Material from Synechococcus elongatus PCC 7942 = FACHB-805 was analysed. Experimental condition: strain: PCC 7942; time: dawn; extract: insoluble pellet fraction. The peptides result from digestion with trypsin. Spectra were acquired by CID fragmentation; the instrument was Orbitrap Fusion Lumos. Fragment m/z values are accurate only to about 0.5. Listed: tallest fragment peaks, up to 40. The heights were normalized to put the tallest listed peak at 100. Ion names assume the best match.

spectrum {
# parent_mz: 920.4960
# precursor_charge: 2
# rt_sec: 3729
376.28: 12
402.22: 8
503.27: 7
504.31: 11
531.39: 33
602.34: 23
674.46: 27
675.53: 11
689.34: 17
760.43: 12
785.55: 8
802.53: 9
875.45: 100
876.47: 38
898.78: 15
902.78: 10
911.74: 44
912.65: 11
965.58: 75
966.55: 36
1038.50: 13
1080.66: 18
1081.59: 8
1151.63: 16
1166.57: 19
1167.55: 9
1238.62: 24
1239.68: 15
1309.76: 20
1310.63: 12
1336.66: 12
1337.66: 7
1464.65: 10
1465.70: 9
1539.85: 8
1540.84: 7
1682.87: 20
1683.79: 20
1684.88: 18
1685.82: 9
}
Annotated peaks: 875.45 = b7; 965.58 = y6; 911.74 = parent-H2O++; 876.47 = b7 13C; 966.55 = y6 13C; 531.39 = b3; 674.46 = y4; 1238.62 = y9; 602.34 = b4; 1309.76 = y10; 1166.57 = b9; 1080.66 = y7; 689.34 = b5; 1151.63 = y8; 1239.68 = y9 13C; 1038.50 = b8; 760.43 = b6; 1336.66 = b11; 1310.63 = y10 13C; 376.28 = y1; 504.31 = y2; 675.53 = y4 13C; 1464.65 = b12; 1167.55 = b9 13C; 1465.70 = b12 13C; 802.53 = y5; 1539.85 = y12; 1081.59 = y7 13C; 785.55 = y5-NH3; 402.22 = b2; 1337.66 = b11 13C; 503.27 = a3; 1540.84 = y12 13C
Top hit: (+229.16)-ATEASADYQGLQK(+229.16)
Reliability: almost certain
Lower-ranked matches: n/a
Modified residues: a TMT 6/10/11-plex tag on the N-terminus and a TMT 6/10/11-plex tag on K13
Monoisotopic mass: 1838.9780 Da
Explained intensity: 87%
Backbone bonds with an ion: 11 of 12